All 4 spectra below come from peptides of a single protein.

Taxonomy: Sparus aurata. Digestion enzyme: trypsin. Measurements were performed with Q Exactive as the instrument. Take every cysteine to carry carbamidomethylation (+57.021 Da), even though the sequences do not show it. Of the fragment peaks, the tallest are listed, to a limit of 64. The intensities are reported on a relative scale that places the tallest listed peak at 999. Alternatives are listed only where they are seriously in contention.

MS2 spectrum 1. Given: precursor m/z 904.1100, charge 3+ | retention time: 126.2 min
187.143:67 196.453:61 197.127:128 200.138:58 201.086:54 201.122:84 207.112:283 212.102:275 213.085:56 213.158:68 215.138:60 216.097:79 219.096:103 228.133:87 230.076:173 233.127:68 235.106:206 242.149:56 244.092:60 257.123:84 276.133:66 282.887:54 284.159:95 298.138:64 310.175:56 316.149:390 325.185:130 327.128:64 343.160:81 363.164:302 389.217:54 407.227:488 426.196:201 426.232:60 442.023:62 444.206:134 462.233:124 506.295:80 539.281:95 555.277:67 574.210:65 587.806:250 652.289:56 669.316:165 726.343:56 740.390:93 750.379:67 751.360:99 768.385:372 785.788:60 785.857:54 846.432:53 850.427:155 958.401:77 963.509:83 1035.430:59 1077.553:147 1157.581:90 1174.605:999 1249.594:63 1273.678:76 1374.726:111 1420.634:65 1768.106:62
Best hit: SFQVNGDSAETSLTVPNLTENVPYK
Est. probability: 99%
Peaks accounted for: 187.143 [internal LT-CO], 197.127 [internal VP], 200.138 [internal QV-CO], 201.086 [internal AE], 201.122 [internal SL], 207.112 [a2], 212.102 [internal PN], 215.138 [internal LT], 216.097 [internal EN-CO], 228.133 [internal QV], 235.106 [b2], 244.092 [internal EN], 276.133 [internal FQ], 310.175 [y2], 325.185 [internal PNL], 343.160 [internal ENV], 363.164 [b3], 389.217 [y3-H2O], 407.227 [y3], 426.232 [internal PNLT], 444.206 [internal TENV], 462.233 [b4], 506.295 [y4], 539.281 [y9++], 555.277 [internal PNLTE], 587.806 [y10++], 669.316 [internal PNLTEN], 850.427 [y7], 963.509 [y8], 1035.430 [b10], 1077.553 [y9], 1157.581 [y10-NH3], 1174.605 [y10], 1273.678 [y11], 1374.726 [y12]

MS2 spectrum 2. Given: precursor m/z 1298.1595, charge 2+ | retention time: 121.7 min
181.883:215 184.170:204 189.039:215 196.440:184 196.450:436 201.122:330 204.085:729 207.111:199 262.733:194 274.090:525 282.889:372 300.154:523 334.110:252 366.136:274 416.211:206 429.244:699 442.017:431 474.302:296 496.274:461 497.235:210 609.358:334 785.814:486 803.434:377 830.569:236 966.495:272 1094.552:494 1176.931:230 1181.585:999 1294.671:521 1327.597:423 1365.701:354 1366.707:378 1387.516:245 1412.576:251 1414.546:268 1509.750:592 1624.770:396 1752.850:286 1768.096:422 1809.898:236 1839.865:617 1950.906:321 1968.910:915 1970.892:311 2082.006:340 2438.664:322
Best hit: EGIITIESQDGSALSQYNSQSLVR
Est. probability: 90%
Peaks accounted for: 201.122 [internal LS], 300.154 [b3], 416.211 [internal SQSL], 474.302 [y4], 496.274 [b5-H2O], 609.358 [b6-H2O], 803.434 [y7], 966.495 [y8], 1094.552 [y9], 1181.585 [y10], 1294.671 [y11], 1365.701 [y12], 1366.707 [y12 M+1], 1509.750 [y14], 1624.770 [y15], 1752.850 [y16], 1839.865 [y17], 1950.906 [y18-H2O], 1968.910 [y18], 2082.006 [y19]

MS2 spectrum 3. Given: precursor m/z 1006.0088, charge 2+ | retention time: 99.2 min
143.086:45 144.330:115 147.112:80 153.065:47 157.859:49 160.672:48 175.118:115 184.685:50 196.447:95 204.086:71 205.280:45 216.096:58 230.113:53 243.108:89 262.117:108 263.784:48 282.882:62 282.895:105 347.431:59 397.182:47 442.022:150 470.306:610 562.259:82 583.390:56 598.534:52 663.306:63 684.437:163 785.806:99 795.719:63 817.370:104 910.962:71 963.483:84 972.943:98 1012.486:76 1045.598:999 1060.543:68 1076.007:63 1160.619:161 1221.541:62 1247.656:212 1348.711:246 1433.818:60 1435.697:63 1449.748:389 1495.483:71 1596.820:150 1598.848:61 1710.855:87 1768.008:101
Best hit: ATQNFTTSDPTYTIPVVR
Est. probability: 99%
Peaks accounted for: 175.118 [y1], 230.113 [internal TQ], 243.108 [internal QN], 262.117 [internal NF], 397.182 [b4-H2O], 470.306 [y4], 562.259 [b5], 583.390 [y5], 663.306 [b6], 684.437 [y6], 910.962 [y16-H2O++], 1045.598 [y9], 1160.619 [y10], 1247.656 [y11], 1348.711 [y12], 1449.748 [y13], 1596.820 [y14], 1710.855 [y15]

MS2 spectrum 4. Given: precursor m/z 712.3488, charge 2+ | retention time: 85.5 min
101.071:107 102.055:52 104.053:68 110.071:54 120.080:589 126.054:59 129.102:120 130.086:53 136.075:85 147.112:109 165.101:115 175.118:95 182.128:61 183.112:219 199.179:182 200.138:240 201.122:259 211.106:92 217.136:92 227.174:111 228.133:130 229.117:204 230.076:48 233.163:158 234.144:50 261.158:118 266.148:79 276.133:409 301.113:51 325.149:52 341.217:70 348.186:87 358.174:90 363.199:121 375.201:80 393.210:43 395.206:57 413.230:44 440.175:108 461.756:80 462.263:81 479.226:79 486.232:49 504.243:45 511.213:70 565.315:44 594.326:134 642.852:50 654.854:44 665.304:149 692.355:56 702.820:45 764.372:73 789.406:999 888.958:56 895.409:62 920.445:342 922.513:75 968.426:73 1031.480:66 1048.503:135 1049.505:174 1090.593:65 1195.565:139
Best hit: EVFQMPTEVSTR
Est. probability: 99%
Peaks accounted for: 101.071 [immonium Q], 102.055 [a1], 104.053 [immonium M], 120.080 [immonium F], 175.118 [y1], 201.122 [a2], 211.106 [b2-H2O], 229.117 [b2], 276.133 [internal FQ], 348.186 [a3], 358.174 [b3-H2O], 363.199 [y3], 375.201 [internal VFQ], 395.206 [y7++], 462.263 [y4], 486.232 [b4-H2O], 504.243 [b4], 692.355 [y6], 789.406 [y7], 920.445 [y8], 1031.480 [y9-NH3], 1048.503 [y9], 1049.505 [y9 M+1], 1195.565 [y10]
Another precursor seems to contribute: QVNDAMVWMNSK [z=2] - 147.112 [y1], 228.133 [b2], 234.144 [y2], 479.226 [y4], 665.304 [y5], 764.372 [y6], 895.409 [y7]

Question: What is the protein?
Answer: Integrin beta (ITGB4, A0A671XA95).